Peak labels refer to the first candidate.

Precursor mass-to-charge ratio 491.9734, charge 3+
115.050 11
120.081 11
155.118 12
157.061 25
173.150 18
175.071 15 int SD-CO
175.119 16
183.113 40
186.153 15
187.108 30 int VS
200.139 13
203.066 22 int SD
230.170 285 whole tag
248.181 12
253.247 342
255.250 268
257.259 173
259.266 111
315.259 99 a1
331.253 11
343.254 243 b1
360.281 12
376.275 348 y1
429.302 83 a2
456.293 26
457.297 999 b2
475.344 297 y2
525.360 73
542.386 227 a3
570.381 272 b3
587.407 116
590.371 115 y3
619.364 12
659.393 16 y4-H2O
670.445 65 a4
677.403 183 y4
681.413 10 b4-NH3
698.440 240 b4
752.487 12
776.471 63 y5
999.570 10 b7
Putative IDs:
#1 (tmt)-LNIQVSDVK(tmt): 99%
Mods: a TMT 6/10/11-plex tag on the N-terminus and a TMT 6/10/11-plex tag on K9
Monoisotopic mass: 1472.8968 Da
Error: +1.0 ppm
Intensity explained: 73%
Bonds covered: 8 of 8
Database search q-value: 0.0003
Organism: Pisum sativum
Order not fixed by the main ion series: none

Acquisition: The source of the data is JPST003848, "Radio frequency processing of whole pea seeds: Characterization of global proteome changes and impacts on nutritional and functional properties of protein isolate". Sample from Lathyrus oleraceus subsp. oleraceus. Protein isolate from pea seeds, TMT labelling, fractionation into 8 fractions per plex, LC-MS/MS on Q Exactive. Conditions of this sample: material: seed protein isolate. Cleaved with trypsin. The spectra were recorded on Q Exactive.